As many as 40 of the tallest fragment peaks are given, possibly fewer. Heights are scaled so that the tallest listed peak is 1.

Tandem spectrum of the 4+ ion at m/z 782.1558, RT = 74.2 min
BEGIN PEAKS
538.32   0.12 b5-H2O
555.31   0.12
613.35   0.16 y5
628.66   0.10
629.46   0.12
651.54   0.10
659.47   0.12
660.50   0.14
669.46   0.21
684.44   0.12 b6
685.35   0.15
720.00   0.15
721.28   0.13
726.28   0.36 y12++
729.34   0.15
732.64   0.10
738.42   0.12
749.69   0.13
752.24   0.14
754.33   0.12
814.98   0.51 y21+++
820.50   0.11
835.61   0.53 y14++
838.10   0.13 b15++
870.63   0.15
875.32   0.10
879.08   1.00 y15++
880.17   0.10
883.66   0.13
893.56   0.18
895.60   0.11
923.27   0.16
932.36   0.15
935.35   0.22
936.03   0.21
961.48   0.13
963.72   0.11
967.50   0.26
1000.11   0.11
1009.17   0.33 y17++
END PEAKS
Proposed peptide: LLSQNQPSQIFLSMSD[Dehydrated]NFRPVQPLNNR
ID confidence: 25%
Next best: -
Precursor neutral mass: 3124.594 Da

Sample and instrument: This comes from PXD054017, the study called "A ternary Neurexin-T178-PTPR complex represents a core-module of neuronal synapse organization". Species listed for the study: Mus musculus and Rattus norvegicus. Experimental condition: material: brain membrane fraction; treatment: affinity purification with anti-NRX1-3; method: Orbitrap Elite, CID top10. Protein cleavage by trypsin. Tandem mass spectra were obtained by CID. Fragment masses are of low resolution, good to about 0.5 m/z.